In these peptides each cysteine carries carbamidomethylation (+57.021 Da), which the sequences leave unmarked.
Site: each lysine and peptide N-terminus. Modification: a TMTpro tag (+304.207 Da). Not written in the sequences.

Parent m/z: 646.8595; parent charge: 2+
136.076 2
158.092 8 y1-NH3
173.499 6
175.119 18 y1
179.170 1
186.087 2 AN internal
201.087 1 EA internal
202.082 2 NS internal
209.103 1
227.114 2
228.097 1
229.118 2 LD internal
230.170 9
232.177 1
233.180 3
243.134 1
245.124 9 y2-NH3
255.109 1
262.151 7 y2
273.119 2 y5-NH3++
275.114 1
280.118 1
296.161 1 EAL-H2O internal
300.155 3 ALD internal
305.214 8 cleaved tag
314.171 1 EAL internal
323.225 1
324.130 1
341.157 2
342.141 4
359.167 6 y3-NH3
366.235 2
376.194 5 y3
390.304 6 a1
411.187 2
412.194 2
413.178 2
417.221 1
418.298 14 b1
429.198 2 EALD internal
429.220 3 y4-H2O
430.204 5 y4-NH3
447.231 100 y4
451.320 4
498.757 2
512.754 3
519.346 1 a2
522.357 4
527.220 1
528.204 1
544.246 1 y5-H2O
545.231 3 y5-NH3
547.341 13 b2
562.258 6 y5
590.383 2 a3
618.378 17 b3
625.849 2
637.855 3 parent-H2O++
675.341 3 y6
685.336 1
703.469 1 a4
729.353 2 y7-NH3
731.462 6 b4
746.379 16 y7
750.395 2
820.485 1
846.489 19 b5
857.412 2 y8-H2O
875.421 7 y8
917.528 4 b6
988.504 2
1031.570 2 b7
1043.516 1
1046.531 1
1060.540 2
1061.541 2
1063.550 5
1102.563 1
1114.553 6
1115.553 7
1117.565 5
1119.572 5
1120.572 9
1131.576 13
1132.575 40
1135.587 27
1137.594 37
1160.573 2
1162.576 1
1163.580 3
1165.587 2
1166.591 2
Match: LEALDANSR
Certainty: 99%
Alternative assignments: none in contention
Formula: C48[13C]7H94N14[15N]2O19 | Monoisotopic mass: 1291.7057 Da | Mass error: -0.9 ppm | Cleavages seen: 8 of 8 | Protein: Clathrin light chain A (Clta, P08081) | Protein's organism: Rattus norvegicus

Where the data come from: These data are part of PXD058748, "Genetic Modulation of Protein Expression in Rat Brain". Sample source (organism): Rattus norvegicus. Proteolysis: trypsin. For these measurements the instrument was Orbitrap Fusion and fragmentation was done by HCD.